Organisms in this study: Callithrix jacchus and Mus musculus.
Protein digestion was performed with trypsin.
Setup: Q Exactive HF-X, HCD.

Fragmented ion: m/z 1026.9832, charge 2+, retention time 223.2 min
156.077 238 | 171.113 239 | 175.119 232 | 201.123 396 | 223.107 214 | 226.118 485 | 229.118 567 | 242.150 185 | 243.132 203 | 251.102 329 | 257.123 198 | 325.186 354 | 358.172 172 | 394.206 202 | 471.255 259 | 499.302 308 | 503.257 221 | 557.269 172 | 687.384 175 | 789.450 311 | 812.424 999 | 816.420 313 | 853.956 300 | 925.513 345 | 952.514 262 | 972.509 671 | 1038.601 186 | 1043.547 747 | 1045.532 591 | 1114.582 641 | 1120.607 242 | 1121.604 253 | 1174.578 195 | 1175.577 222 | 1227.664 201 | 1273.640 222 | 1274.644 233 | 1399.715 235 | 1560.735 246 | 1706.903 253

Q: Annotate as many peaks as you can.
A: 175.119: y1+; 503.257: y4+; 687.384: y6+; 816.420: y7+; 972.509: y9+; 1043.547: y10+; 1114.582: y11+; 1227.664: y12+; 1399.715: y14+; 1560.735: y15+; 251.102: b2+; 223.107: a2+

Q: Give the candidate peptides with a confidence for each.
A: SYLEC(cm)GDLAAGVEALAQER 99%